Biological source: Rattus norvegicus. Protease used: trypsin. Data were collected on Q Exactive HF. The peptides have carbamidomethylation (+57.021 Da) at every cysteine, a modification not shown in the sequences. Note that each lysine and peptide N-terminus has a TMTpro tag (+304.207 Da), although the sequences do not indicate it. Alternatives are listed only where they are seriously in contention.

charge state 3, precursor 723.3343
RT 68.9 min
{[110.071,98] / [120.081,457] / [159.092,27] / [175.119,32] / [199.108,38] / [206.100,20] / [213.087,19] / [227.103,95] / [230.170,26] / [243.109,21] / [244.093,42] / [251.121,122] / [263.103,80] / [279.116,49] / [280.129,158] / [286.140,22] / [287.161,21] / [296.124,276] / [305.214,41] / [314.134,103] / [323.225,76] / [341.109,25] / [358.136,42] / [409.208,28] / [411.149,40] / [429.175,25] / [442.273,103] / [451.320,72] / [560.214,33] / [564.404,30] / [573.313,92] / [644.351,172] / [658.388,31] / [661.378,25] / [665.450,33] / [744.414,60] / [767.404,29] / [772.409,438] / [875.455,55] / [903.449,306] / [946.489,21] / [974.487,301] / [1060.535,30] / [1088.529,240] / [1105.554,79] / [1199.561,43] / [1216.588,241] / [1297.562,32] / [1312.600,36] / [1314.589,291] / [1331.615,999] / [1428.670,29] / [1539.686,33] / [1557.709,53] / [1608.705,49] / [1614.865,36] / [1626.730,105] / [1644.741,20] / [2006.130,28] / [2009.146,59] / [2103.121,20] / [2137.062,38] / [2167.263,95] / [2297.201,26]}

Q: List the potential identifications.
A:
1. HMAQMANQDPESIMFN - confident, 99%

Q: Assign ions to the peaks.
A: imm H = 110.071; imm F = 120.081; internal PE-CO = 199.108; internal DP = 213.087; internal PE = 227.103; internal NQ = 243.109; internal QD = 244.093; internal MF-CO = 251.121; y2-NH3 = 263.103; internal MF = 279.116; y2 = 280.129; b2++ = 287.161; internal PES-H2O = 296.124; intact tag = 305.214; internal PES = 314.134; internal NQD = 358.136; internal ANQD = 429.175; b1 = 442.273; b2 = 573.313; b3 = 644.351; a4 = 744.414; b4 = 772.409; a5 = 875.455; b5 = 903.449; a6 = 946.489; b6 = 974.487; a7 = 1060.535; b7 = 1088.529; b8-NH3 = 1199.561; b8 = 1216.588; b9-NH3 = 1314.589; b9 = 1331.615; b10 = 1428.670; b11-H2O = 1539.686; b11 = 1557.709; b12-H2O = 1626.730; b12 = 1644.741